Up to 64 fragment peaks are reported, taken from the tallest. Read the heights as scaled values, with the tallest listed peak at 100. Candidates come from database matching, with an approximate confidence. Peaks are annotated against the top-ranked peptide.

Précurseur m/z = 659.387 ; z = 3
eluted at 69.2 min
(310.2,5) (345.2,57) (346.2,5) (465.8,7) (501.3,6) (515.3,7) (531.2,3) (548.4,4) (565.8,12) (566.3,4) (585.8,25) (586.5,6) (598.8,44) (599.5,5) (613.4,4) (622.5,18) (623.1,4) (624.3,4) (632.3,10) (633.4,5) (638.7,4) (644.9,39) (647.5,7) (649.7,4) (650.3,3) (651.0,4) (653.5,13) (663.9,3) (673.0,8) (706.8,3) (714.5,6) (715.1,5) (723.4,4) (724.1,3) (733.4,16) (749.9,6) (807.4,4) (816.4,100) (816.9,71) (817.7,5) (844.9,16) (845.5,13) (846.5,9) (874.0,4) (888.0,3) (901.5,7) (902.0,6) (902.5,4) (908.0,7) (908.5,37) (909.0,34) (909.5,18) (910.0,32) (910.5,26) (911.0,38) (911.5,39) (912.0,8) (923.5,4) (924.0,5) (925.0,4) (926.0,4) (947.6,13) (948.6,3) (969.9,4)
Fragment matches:
y3	345.2
y5	531.2
y6	632.3
y7	733.4
y9	947.6
b8²⁺	565.8
b9²⁺	622.5
b10²⁺	673.0
b13²⁺	816.4
b14²⁺	844.9
b15²⁺	901.5
prec-H2O³⁺	653.5
y6 M+1	633.4
y9 M+1	948.6
Peptide: (tmtpro)-ARPTLSVTLTTADGLR
Chance of being right: 99%
Modified residues: a TMTpro tag on the N-terminus
Calculated monoisotopic mass: 1975.1387 Da
Organism: Streptomyces formicae
Measured neutral mass: 1975.139 Da
Stretches of unproven order: A1-V7, A12-D13

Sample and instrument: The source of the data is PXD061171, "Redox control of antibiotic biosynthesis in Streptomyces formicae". The sample originates from Streptomyces formicae. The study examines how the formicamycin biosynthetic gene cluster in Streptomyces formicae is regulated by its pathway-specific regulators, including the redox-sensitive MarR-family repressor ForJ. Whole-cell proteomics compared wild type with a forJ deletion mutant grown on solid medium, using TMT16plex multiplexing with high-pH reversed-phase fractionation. Enzyme used for proteolysis: trypsin. The measurements used Orbitrap Eclipse as the mass spectrometer and CID for fragmentation. Fragments were measured at unit resolution, so match them within 0.5 m/z.